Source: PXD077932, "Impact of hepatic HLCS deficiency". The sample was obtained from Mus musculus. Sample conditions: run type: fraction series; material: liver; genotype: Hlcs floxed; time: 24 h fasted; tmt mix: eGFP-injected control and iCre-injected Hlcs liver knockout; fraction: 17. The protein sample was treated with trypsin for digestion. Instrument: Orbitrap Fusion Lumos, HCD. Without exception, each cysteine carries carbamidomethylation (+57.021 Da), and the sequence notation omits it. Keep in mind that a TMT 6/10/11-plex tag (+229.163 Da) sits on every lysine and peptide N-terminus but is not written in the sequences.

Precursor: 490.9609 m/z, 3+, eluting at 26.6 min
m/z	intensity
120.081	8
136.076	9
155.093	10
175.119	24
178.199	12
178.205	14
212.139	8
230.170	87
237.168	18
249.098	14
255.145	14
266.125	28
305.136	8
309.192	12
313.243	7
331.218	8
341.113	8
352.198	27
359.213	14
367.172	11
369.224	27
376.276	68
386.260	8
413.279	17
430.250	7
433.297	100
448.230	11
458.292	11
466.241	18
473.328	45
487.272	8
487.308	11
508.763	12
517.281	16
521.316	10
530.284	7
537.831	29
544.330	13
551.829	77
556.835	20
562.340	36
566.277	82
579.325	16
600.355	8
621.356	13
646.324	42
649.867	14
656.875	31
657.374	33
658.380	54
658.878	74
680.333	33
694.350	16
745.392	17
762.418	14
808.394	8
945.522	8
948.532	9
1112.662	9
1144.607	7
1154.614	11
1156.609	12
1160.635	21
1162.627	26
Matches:
1. EASEVKPPR [0.99]
Chemical formula: C59[13C]8H113N15[15N]2O19
Monoisotopic mass: 1469.8608 Da
Error: +0.1 ppm
Intensity explained: 29%
Order not shown by the fragments: none
Fragment assignments: 175.12 y1, 230.17 whole tag, 255.15 y2-NH3, 331.22 a1, 352.20 y3-NH3, 359.21 b1, 369.22 y3, 413.28 y5++, 430.25 b2, 517.28 b3, 521.32 y7++, 551.83 b6++, 556.84 y8++, 600.36 b7++, 646.32 b4, 745.39 b5, 1112.66 y8